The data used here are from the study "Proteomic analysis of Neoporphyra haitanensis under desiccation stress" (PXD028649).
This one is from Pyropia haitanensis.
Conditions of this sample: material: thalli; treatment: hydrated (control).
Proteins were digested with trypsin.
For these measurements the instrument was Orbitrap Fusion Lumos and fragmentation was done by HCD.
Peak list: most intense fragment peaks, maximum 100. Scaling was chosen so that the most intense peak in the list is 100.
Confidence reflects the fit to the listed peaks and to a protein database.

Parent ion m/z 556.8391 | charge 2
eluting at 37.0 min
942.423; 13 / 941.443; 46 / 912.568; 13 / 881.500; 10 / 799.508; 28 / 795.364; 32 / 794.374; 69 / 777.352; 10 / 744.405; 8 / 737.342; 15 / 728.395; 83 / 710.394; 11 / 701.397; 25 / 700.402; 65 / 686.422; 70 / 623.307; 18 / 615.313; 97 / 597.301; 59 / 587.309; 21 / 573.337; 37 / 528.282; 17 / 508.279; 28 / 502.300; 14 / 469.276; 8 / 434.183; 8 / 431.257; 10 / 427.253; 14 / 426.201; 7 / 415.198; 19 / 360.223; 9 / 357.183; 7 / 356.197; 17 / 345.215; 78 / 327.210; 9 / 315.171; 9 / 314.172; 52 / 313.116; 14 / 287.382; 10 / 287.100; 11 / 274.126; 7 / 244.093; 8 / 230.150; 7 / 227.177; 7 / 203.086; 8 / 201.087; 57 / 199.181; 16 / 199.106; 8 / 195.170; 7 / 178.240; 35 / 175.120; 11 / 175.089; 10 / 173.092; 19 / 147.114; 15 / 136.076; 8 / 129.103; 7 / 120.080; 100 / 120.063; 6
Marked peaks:
y8+	686.422
b2+	201.087
b3+	314.172
y7+	573.337
y9+	799.508
a2+	173.092
y1+	147.114
b4+	427.253
y6+	502.300
y5+	431.257
y4+	360.223
y1-H2O+	129.103
Suggested sequence: AELIIAAAAAAK (very high)
Chemical formula: C50H89N13O15
Monoisotopic mass: 1111.6601 Da
Share of listed intensity explained: 24%
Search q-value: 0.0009
Protein match: Uncharacterized protein (I4F81_009103, A0ACC3C8T0)
Residues whose order the peaks leave open: A1-E2